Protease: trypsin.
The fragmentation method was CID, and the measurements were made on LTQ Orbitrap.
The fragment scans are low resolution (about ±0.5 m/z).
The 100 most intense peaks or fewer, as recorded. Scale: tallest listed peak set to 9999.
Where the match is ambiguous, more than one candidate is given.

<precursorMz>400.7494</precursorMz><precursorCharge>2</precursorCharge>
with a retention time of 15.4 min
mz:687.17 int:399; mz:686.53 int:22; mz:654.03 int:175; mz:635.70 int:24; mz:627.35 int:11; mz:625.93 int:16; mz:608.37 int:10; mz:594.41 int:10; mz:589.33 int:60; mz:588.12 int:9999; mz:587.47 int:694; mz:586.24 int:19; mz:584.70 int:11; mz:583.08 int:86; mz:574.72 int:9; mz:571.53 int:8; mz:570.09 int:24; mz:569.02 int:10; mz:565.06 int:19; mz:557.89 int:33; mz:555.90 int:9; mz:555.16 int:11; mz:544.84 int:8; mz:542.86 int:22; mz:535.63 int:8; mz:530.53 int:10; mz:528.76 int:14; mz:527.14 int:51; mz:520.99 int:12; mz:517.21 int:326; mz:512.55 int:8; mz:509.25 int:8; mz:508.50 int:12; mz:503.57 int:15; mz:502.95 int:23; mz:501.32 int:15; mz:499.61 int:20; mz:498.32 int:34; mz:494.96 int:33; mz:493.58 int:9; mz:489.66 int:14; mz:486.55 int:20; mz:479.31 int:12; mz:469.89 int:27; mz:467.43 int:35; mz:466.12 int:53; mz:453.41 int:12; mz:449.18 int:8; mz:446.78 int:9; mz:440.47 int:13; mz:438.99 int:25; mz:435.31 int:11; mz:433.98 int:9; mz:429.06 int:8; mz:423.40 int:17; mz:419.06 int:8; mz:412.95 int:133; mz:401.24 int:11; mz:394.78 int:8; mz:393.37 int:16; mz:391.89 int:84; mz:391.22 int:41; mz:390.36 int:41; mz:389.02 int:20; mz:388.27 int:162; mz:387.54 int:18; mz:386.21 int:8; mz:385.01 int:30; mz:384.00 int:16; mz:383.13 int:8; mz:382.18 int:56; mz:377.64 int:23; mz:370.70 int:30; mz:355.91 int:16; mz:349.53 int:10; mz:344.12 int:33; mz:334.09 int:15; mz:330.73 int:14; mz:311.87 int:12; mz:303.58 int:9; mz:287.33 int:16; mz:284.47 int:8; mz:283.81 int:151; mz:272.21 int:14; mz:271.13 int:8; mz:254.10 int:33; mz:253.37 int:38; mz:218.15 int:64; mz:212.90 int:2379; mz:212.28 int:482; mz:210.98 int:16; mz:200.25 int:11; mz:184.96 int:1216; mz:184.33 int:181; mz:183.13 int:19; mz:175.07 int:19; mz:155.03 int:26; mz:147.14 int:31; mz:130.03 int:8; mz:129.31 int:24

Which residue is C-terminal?
K, lysine.

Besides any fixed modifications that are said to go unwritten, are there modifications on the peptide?
No, there is none to report.

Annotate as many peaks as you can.
| m/z | ion |
|---|---|
| 588.12 | y6 |
| 212.90 | b2 |
| 184.96 | a2 |
| 687.17 | y7 |
| 517.21 | y5 |

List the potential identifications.
LVAEGIAK, probability 0.99

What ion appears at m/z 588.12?
m/z 588.12 is labelled y6, which refers to the last 6 residues (AEGIAK), charge 1+.